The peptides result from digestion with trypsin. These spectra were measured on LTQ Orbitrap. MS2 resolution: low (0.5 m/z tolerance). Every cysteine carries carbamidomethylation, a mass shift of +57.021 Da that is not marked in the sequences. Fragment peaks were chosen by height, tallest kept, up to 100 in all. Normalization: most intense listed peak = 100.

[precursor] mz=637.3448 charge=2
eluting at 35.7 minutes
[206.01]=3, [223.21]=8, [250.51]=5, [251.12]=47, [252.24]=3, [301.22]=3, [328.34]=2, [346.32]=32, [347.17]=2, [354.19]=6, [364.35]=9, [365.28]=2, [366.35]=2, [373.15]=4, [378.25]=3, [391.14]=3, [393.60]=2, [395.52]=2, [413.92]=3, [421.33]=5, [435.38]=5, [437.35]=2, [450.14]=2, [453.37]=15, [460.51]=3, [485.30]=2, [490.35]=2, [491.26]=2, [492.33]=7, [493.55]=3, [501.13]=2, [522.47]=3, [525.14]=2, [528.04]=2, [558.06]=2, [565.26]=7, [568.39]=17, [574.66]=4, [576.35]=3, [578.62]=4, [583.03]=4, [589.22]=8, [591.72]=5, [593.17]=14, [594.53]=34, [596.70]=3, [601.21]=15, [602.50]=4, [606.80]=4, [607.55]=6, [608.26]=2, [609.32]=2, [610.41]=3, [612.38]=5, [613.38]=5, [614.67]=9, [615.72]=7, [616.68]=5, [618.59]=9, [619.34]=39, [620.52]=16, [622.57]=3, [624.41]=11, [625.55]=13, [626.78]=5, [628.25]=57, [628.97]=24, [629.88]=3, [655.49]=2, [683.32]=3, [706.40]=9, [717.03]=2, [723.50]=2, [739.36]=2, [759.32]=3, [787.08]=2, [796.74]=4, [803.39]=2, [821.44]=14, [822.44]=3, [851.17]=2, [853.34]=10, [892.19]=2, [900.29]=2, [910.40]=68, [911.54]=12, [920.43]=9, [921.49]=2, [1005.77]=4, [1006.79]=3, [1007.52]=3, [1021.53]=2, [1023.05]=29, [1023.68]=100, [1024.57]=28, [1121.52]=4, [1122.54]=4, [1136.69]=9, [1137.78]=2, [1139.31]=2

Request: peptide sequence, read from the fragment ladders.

The precursor appears at m/z 637.3448 with charge 2+; its neutral mass is 1272.675 Da.

y ladder as read from the C-terminus, with water plus a proton (19.018) as the base:
y 354.19: +335.17 = an unread stretch
y 453.37: +99.18 = V
y 568.39: +115.02 = D
y 683.32: +114.93 = D
y 853.34: +170.02 = maybe A + V, or G + L/I; order not shown
y 910.40: +57.06 = G
y 1023.68: +113.28 = L/I
y 1136.69: +113.01 = L/I
From: last y ion; to: whole peptide (MH+); difference: 136.99 = H

b series, reading in from the N-terminus, initial value a proton (1.007):
b2 251.12: +250.11 = maybe H + L/I, or S + Y; order not shown
b3 364.35: +113.23 = L/I
b4 421.33: +56.98 = G
b 706.40: +285.07 = maybe E + R, or V + W; order not shown
b 821.44: +115.04 = D
b 920.43: +98.99 = V
b 1007.52: +87.09 = S
b 1121.52: +114.00 = N
From the final b ion to the full peptide (MH+, water subtracted): 134.15 = an unread stretch

What the steps support is HLLG[gap 170.02]DDVSN[gap 134.15]; they leave the rest open. Read L as L or I.

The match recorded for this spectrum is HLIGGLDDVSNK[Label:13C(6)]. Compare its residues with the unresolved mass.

Gap 170.02 -> GL (170.106)
Gap 134.15 -> K[Label:13C(6)] (134.115)
Whole peptide: calculated 1272.677 Da, measured 1272.675.

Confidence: 0.99
Interpreted peaks:
m/z 223.21: a2
m/z 251.12: b2
m/z 346.32: b3-18
m/z 354.19: y3
m/z 364.35: b3
m/z 365.28: b3 isotope
m/z 421.33: b4
m/z 435.38: y4-18
m/z 453.37: y4
m/z 568.39: y5
m/z 628.25: parent-18^2
m/z 683.32: y6
m/z 706.40: b7
m/z 821.44: b8
m/z 822.44: b8 isotope
m/z 853.34: y8
m/z 910.40: y9
m/z 911.54: y9 isotope
m/z 920.43: b9
m/z 921.49: b9 isotope
m/z 1007.52: b10
m/z 1023.68: y10
m/z 1024.57: y10 isotope
m/z 1121.52: b11
m/z 1136.69: y11
m/z 1137.78: y11 isotope